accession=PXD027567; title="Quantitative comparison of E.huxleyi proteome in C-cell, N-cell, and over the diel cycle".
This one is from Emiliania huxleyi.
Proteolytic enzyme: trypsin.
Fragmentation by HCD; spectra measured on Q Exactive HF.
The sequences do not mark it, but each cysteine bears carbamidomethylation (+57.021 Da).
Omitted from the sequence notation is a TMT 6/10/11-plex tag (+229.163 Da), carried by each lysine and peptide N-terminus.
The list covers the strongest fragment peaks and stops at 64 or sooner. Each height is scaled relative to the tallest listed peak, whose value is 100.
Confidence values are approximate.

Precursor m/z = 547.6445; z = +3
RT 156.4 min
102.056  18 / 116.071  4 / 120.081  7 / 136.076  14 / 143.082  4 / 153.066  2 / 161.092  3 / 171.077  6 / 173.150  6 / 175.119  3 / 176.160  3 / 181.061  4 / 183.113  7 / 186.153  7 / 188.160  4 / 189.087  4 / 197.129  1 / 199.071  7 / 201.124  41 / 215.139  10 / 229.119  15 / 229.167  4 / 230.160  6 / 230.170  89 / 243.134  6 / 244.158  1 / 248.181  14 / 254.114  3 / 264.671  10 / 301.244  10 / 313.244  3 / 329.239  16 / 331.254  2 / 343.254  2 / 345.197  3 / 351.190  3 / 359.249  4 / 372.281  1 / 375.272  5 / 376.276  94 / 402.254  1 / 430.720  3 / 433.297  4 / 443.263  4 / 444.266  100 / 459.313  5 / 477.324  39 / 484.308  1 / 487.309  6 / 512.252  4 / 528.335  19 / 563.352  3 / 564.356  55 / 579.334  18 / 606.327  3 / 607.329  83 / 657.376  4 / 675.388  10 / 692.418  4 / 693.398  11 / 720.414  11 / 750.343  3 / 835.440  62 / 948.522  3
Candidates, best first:
* VDYIDLESTK, probability 0.99
Modified residues: only the fixed ones
Molecular formula: C68[13C]8H123N13[15N]2O24
Bonds covered: 9 of 9
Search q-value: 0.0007
Taxon: Emiliania huxleyi
Neutral mass: 1639.912 Da
Residues whose order the peaks leave open: none
What each peak is:
mz,ion
102.056,E immonium
136.076,Y immonium
161.092,int ST-CO
171.077,int ST-H2O
189.087,int ST
201.124,int ID-CO
215.139,int LE-CO
229.119,int ID
230.160,y2-H2O 2+
230.170,intact tag
243.134,int LE
301.244,a1
329.239,b1
359.249,y1-NH3
376.276,y1
444.266,b2
459.313,y2-H2O
477.324,y2
564.356,y3
579.334,a3
607.329,b3
675.388,y4-H2O
692.418,a4
693.398,y4
720.414,b4
835.440,b5
948.522,b6